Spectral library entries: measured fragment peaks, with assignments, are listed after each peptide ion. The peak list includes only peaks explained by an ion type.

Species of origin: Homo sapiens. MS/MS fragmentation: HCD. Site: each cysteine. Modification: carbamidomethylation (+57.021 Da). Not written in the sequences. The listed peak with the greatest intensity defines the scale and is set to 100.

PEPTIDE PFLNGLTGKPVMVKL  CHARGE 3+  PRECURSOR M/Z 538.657
(186.12 25%) internal-GK
(197.13 32%) internal-PV
(217.13 100%) a2
(228.17 9%) internal-VK
(233.16 17%) internal-FL-CO
(245.13 67%) b2
(260.20 70%) y2
(261.16 6%) internal-FL
(285.16 27%) internal-LNG
(287.17 16%) internal-TGK
(328.17 54%) internal-PVM
(343.72 18%) y6^2
(358.21 29%) b3
(359.26 10%) y3
(427.24 38%) internal-PVMV
(472.25 9%) b4
(486.80 6%) y9^2
(490.30 10%) y4
(512.25 18%) b5-NH3
(529.28 7%) b5
(555.33 21%) internal-PVMVK
(572.34 6%) y5-NH3
(628.86 8%) y12^2
(642.36 17%) b6
(685.41 23%) y13^2
(686.43 72%) y6
(726.37 19%) b7-NH3
(743.40 7%) b7
(750.42 25%) y14-NH3^2
(758.95 18%) y14^2
(871.55 6%) y8
(928.52 9%) b9
(972.60 23%) y9
Match confidence: 99%